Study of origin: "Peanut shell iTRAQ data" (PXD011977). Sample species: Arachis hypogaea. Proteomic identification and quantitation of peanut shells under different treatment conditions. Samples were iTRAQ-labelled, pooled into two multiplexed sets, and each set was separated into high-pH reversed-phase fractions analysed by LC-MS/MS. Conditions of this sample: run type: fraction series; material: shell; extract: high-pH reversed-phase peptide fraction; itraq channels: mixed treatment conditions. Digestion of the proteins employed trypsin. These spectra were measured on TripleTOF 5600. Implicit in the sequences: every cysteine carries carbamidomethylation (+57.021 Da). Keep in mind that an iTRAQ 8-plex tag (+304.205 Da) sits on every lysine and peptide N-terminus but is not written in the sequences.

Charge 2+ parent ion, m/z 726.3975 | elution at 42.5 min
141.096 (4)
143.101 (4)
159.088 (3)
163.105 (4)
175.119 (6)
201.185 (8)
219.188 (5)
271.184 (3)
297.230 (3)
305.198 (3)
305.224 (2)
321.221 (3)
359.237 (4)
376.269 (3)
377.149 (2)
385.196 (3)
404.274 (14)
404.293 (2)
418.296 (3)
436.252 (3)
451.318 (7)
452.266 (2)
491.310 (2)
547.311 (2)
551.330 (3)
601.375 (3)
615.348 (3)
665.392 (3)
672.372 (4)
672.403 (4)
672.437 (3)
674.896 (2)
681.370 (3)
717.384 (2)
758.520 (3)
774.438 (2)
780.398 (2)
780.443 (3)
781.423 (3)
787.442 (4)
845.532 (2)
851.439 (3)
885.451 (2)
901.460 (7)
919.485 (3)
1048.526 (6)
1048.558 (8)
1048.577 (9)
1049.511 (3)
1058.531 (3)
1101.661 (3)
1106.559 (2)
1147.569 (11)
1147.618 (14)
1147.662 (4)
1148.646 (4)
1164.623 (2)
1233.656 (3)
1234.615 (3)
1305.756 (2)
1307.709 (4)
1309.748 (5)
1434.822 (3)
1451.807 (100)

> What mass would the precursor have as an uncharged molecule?
The expression (m/z − 1.00728) × 2 evaluates to 1450.780 Da.

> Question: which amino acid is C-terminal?
R = arginine.

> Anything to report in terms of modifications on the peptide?
No.

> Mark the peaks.
175.119 [y1]; 359.237 [y3]; 404.274 [b1]; 601.375 [y5]; 665.392 [b3]; 672.403 [y6]; 787.442 [y7]; 901.460 [y8]; 1048.558 [y9]; 1164.623 [b8]; 1451.807 [precursor]

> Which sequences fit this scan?
VFNDAIEALR (99%)

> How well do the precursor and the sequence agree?
Theoretical m/z 726.4116; mass error -19.4 ppm.